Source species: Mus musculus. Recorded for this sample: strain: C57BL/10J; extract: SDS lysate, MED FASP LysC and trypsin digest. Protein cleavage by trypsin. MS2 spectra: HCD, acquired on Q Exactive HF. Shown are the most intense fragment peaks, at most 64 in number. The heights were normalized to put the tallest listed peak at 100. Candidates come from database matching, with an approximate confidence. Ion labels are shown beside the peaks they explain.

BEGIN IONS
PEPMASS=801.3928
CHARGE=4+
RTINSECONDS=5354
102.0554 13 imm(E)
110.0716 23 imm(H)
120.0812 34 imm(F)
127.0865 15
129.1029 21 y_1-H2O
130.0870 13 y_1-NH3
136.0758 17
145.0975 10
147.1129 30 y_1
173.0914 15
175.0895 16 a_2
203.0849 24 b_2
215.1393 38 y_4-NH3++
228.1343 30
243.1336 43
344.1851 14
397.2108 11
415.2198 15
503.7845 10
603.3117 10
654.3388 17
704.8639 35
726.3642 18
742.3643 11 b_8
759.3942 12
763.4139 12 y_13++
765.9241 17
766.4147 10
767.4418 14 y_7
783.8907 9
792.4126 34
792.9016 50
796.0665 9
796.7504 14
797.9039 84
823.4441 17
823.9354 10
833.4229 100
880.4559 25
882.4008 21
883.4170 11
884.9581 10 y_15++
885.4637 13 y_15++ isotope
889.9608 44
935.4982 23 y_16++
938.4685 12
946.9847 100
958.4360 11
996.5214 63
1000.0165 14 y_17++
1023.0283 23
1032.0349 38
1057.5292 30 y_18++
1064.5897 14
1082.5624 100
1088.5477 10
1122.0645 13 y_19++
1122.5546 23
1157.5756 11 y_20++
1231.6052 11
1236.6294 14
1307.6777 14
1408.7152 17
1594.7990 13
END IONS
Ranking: {"AMLSGPGQFAEN[+0.9840]ETNEVNFREIPSHVLSK": 0.85, "something else": 0.15}
Theoretical neutral mass: 3201.5401 Da; Mass error: +0.6 ppm; Backbone bonds with an ion: 11 of 28; Organism: Mus musculus